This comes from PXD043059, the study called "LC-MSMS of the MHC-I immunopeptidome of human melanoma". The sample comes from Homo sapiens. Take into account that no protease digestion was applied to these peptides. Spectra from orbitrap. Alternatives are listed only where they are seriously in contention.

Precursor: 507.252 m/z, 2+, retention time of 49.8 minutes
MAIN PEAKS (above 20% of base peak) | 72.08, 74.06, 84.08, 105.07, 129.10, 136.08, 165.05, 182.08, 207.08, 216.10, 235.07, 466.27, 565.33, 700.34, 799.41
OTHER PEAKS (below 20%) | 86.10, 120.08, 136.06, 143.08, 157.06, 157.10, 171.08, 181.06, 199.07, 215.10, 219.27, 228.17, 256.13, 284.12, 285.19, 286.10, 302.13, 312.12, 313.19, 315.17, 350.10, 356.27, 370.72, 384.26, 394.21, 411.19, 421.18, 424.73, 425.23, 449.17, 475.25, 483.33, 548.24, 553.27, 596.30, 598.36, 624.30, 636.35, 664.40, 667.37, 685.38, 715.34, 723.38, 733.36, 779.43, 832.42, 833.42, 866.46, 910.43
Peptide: M[Oxidation]SDVVKGVY
Certainty: high
PTMs: oxidation on M1
Molecular formula: C44H72N10O15S
Theoretical neutral mass: 1012.4899 Da
Source protein: La-related protein 4 (LARP4, Q71RC2)
Species: Homo sapiens
Order taken from the database: K6-G7
Ion assignments: 72.08 [imm(V)], 84.08 [imm(K-NH3)], 136.08 [imm(Y)], 171.08 [b2-CH4SO], 182.08 [y1], 207.08 [a2], 235.07 [b2], 284.12 [internal SDV-H2O], 285.19 [internal VKG], 286.10 [b3-CH4SO], 302.13 [internal SDV], 350.10 [b3], 384.26 [internal VVKG], 421.18 [a4], 424.73 [y8-H2O 2+], 449.17 [b4], 466.27 [y4], 475.25 [precursor-CH4SO 2+], 548.24 [b5], 565.33 [y5], 664.40 [y6], 715.34 [b7-H2O], 733.36 [b7], 779.43 [y7], 832.42 [b8], 866.46 [y8]
Another precursor seems to contribute: SQVFGRSAY, charge 2, m/z 507.75; its peaks: 216.10 [b2], 315.17 [b3], 553.27 [y5], 700.34 [y6], 799.41 [y7]